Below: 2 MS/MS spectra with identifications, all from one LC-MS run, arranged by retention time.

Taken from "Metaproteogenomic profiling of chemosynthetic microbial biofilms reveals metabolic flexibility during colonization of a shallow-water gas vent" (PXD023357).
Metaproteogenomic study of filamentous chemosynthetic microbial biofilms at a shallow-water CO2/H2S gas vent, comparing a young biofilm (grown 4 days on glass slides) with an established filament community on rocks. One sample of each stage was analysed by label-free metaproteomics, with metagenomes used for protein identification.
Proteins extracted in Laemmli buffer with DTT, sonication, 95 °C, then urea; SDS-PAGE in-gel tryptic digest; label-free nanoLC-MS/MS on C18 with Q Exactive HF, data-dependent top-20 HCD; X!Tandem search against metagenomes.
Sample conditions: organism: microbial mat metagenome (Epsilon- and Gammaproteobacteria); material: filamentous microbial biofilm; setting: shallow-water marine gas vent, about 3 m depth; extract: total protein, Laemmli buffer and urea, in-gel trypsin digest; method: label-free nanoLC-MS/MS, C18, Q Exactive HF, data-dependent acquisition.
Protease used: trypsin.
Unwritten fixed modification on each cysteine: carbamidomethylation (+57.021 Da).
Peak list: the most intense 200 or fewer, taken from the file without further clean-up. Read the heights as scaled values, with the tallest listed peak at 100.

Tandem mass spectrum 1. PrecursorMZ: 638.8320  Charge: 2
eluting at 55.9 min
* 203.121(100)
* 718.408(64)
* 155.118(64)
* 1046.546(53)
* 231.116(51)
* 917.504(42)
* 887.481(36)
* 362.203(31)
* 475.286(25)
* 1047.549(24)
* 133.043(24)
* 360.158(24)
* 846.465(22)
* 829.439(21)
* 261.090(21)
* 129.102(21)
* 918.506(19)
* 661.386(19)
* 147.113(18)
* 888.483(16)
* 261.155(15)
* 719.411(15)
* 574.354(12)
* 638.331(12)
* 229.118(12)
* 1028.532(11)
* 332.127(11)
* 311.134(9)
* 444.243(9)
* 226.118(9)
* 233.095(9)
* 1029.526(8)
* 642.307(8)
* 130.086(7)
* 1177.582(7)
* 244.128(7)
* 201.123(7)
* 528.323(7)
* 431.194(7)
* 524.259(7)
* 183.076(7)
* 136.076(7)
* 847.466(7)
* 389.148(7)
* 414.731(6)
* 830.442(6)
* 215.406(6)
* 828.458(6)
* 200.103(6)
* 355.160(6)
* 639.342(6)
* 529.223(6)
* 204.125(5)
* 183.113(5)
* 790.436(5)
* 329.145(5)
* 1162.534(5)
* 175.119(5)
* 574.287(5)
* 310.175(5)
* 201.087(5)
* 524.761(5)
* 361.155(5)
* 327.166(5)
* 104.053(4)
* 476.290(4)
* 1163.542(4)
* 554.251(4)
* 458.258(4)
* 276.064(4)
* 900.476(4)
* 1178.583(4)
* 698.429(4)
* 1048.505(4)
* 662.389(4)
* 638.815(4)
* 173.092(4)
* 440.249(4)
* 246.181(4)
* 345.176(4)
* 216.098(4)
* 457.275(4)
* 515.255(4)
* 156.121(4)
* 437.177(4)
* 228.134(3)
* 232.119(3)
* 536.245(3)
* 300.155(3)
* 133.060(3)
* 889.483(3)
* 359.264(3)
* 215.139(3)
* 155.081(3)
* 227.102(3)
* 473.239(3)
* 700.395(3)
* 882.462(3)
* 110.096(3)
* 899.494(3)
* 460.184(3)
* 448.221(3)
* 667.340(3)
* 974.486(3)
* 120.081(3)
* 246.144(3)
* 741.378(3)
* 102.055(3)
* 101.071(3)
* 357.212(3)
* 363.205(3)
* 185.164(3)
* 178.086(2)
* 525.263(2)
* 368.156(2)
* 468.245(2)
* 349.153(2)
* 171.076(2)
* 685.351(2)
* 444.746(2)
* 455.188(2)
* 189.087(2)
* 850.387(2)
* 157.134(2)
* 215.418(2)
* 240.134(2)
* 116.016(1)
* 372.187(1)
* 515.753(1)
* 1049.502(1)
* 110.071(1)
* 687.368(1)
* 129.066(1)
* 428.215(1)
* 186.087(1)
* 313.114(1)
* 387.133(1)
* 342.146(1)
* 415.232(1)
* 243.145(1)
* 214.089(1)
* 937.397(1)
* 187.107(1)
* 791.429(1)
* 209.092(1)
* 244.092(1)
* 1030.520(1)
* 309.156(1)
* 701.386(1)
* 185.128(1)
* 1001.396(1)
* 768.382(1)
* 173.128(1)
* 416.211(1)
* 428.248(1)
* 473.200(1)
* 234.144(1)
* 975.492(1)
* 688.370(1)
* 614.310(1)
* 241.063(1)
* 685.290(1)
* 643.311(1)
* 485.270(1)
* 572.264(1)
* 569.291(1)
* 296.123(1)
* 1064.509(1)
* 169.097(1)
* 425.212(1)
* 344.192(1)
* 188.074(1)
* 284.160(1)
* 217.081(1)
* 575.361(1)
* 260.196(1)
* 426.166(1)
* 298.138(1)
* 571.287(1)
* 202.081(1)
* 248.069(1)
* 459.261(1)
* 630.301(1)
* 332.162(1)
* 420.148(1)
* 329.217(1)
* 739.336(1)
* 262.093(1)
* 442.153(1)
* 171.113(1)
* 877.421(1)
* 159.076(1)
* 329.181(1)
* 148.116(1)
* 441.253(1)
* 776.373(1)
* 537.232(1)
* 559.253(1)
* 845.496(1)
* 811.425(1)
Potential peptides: {"VMEAQGSVLTNK": "99%"}
Cleavages seen: 11 of 11 | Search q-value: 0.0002
Explained peaks:
| m/z | ion |
|---|---|
| 101.071 | Q immonium |
| 102.055 | E immonium |
| 104.053 | M immonium |
| 129.102 | y1-H2O+ |
| 130.086 | y1-NH3+ |
| 147.113 | y1+ |
| 148.116 | y1+ iso1 |
| 169.097 | internal-SV-H2O |
| 173.092 | internal-EA-CO |
| 183.076 | internal-EA-H2O |
| 186.087 | internal-QG |
| 187.107 | internal-SV |
| 200.103 | internal-AQ |
| 201.087 | internal-EA |
| 203.121 | a2+ |
| 204.125 | a2+ iso1 |
| 215.139 | internal-LT |
| 216.098 | internal-TN |
| 231.116 | b2+ |
| 232.119 | b2+ iso1 |
| 233.095 | internal-ME-CO |
| 243.145 | y2-H2O+ |
| 244.128 | y2-NH3+ |
| 261.090 | internal-ME |
| 261.155 | y2+ |
| 262.093 | internal-ME iso1 |
| 311.134 | internal-EAQ-H2O |
| 329.145 | internal-EAQ |
| 329.181 | internal-LTN |
| 332.127 | internal-MEA |
| 332.162 | a3+ |
| 342.146 | b3-H2O+ |
| 344.192 | y3-H2O+ |
| 345.176 | y3-NH3+ |
| 357.212 | internal-GSVL |
| 360.158 | b3+ |
| 362.203 | y3+ |
| 363.205 | y3+ iso1 |
| 372.187 | internal-QGSV |
| 414.731 | y8-H2O++ |
| 415.232 | y8-H2O++ iso1 |
| 428.248 | internal-VLTN |
| 431.194 | b4+ |
| 457.275 | y4-H2O+ |
| 458.258 | y4-NH3+ |
| 459.261 | y4-NH3+ iso1 |
| 460.184 | internal-MEAQ |
| 475.286 | y4+ |
| 476.290 | y4+ iso1 |
| 559.253 | b5+ |
| 574.354 | y5+ |
| 575.361 | y5+ iso1 |
| 661.386 | y6+ |
| 662.389 | y6+ iso1 |
| 685.290 | b7-H2O+ |
| 700.395 | y7-H2O+ |
| 701.386 | y7-NH3+ |
| 718.408 | y7+ |
| 719.411 | y7+ iso1 |
| 828.458 | y8-H2O+ |
| 829.439 | y8-NH3+ |
| 830.442 | y8-NH3+ iso1 |
| 846.465 | y8+ |
| 847.466 | y8+ iso1 |
| 899.494 | y9-H2O+ |
| 900.476 | y9-NH3+ |
| 917.504 | y9+ |
| 918.506 | y9+ iso1 |
| 1028.532 | y10-H2O+ |
| 1046.546 | y10+ |
| 1047.549 | y10+ iso1 |
| 1177.582 | y11+ |
| 1178.583 | y11+ iso1 |

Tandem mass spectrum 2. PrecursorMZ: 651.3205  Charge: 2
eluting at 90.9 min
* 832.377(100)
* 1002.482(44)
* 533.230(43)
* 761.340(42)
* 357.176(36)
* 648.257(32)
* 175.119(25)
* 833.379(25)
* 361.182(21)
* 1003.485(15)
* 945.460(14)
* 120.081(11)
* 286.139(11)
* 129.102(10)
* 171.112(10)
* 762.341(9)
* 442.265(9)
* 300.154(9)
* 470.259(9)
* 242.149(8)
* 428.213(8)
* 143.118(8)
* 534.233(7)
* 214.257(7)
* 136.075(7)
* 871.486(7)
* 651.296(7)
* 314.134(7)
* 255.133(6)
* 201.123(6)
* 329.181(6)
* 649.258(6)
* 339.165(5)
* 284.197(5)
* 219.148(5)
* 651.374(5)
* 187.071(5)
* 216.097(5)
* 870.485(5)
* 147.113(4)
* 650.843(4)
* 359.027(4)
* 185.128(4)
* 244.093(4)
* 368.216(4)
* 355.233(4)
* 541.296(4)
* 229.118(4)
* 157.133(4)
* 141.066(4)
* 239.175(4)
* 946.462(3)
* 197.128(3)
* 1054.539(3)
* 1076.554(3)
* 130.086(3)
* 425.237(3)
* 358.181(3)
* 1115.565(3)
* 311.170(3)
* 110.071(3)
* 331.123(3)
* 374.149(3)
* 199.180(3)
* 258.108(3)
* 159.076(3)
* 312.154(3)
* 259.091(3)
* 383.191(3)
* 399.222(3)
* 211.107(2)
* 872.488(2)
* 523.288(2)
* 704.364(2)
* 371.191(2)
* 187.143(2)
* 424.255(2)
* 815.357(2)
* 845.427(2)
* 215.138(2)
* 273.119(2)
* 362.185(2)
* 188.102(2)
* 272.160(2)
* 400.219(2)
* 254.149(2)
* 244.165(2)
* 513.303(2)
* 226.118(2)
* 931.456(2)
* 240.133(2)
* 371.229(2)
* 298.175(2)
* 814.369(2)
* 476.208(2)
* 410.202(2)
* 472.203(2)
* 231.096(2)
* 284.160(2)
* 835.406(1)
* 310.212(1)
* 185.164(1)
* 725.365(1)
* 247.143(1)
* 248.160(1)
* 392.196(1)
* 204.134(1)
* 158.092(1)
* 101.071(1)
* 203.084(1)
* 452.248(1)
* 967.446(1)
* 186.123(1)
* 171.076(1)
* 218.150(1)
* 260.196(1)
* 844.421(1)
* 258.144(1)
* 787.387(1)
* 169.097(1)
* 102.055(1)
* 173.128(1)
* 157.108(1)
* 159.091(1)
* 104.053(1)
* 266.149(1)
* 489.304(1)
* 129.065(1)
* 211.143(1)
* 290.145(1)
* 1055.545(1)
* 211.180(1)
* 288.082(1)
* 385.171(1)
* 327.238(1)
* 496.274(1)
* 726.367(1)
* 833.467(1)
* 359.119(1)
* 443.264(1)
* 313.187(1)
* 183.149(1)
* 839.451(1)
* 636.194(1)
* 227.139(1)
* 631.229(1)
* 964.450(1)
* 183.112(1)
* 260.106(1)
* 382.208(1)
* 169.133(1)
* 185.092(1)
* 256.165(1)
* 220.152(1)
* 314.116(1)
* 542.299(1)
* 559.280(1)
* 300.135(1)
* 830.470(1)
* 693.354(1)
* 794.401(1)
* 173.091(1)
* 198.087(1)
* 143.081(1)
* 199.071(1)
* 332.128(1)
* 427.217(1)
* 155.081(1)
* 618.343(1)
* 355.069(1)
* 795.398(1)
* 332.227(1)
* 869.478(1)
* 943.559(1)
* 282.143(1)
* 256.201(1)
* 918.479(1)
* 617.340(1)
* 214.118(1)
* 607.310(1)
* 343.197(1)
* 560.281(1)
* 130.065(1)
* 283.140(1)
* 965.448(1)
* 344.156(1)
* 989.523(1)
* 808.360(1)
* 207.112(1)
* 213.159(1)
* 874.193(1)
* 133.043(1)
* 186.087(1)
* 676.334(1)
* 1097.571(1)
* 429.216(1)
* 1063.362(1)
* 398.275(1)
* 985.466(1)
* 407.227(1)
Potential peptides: {"ADIGIALDGDADR": "98%"}
Cleavages seen: 11 of 12
Explained peaks:
| m/z | ion |
|---|---|
| 143.118 | internal-IG-CO |
| 157.108 | y1-H2O+ |
| 157.133 | internal-IA-CO |
| 158.092 | y1-NH3+ |
| 159.076 | a2+ |
| 171.112 | internal-IG |
| 175.119 | y1+ |
| 185.128 | internal-IA |
| 187.071 | b2+ |
| 201.123 | internal-DI-CO |
| 229.118 | internal-DI |
| 242.149 | internal-GIA |
| 244.093 | internal-GDA |
| 272.160 | a3+ |
| 273.119 | y2-NH3+ |
| 282.143 | b3-H2O+ |
| 284.197 | internal-IGI |
| 286.139 | internal-DIG |
| 288.082 | internal-DGD |
| 290.145 | y2+ |
| 300.154 | b3+ |
| 329.181 | a4+ |
| 339.165 | b4-H2O+ |
| 344.156 | y3-NH3+ |
| 355.233 | internal-IGIA |
| 357.176 | b4+ |
| 358.181 | b4+ iso1 |
| 359.119 | internal-DGDA |
| 361.182 | y3+ |
| 362.185 | y3+ iso1 |
| 399.222 | internal-DIGI |
| 442.265 | a5+ |
| 443.264 | a5+ iso1 |
| 452.248 | b5-H2O+ |
| 470.259 | b5+ |
| 476.208 | y4+ |
| 513.303 | a6+ |
| 523.288 | b6-H2O+ |
| 533.230 | y5+ |
| 534.233 | y5+ iso1 |
| 541.296 | b6+ |
| 542.299 | b6+ iso1 |
| 631.229 | y6-NH3+ |
| 648.257 | y6+ |
| 649.258 | y6+ iso1 |
| 761.340 | y7+ |
| 762.341 | y7+ iso1 |
| 814.369 | y8-H2O+ |
| 815.357 | y8-NH3+ |
| 832.377 | y8+ |
| 833.379 | y8+ iso1 |
| 945.460 | y9+ |
| 946.462 | y9+ iso1 |
| 1002.482 | y10+ |
| 1003.485 | y10+ iso1 |
| 1115.565 | y11+ |